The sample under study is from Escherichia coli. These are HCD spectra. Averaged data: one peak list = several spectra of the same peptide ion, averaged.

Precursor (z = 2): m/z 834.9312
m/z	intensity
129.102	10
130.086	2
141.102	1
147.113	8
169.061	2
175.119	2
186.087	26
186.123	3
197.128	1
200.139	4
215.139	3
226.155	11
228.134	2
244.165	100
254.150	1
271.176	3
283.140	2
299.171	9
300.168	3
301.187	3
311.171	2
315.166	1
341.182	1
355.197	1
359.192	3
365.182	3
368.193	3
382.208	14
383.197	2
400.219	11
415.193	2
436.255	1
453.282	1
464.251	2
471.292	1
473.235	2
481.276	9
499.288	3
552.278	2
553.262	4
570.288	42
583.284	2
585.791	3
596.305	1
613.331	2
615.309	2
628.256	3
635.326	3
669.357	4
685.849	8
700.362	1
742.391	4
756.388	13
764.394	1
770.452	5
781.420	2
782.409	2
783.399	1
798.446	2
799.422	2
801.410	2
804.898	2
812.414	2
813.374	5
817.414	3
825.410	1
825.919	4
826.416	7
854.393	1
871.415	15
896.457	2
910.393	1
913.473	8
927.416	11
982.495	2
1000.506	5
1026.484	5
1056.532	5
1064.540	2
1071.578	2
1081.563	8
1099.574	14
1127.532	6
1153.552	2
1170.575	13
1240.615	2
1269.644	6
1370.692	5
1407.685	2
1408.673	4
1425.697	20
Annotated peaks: 129.102 (y1-18), 130.086 (y1-17), 147.113 (y1), 169.061 (b2-17), 186.087 (b2), 197.128 (int(VP)), 200.139 (int(NI-28)), 215.139 (int(IT)), 226.155 (y2-18), 228.134 (int(NI)), 244.165 (y2), 271.176 (a3), 299.171 (b3), 311.171 (int(VPN)), 315.166 (int(TVN)), 341.182 (y3-18), 359.192 (y3), 382.208 (b4-18), 383.197 (b4-17), 400.219 (b4), 415.193 (int(NK[Carboxymethyl]N)), 471.292 (a5), 473.235 (y4), 481.276 (b5-18), 499.288 (b5), 552.278 (y5-18), 553.262 (y5-17), 570.288 (y5), 585.791 (y10^2), 596.305 (b6-17), 613.331 (b6), 635.326 (y11^2), 669.357 (y6), 685.849 (y12^2), 742.391 (y13^2), 756.388 (y7), 781.420 (b7-18), 782.409 (b7-17), 825.919 (prec-18^2), 826.416 (prec-17^2), 913.473 (b8), 982.495 (b9-18), 1000.506 (b9), 1056.532 (y9), 1071.578 (a10), 1081.563 (b10-18), 1099.574 (b10), 1153.552 (y10-17), 1170.575 (y10), 1269.644 (y11), 1370.692 (y12), 1407.685 (b13-18), 1408.673 (b13-17), 1425.697 (b13)
Match: ANITVNK[Carboxymethyl]NSVPNDPK - firm, 99%
Modifications: carboxymethylation on K7 | Calculated monoisotopic mass: 1667.8479 Da | Matched intensity: 80% | Source protein: Serine hydroxymethyltransferase (glyA, P0A825) | Protein's organism: Escherichia coli | Stretches of unproven order: A1-N2, K7-N8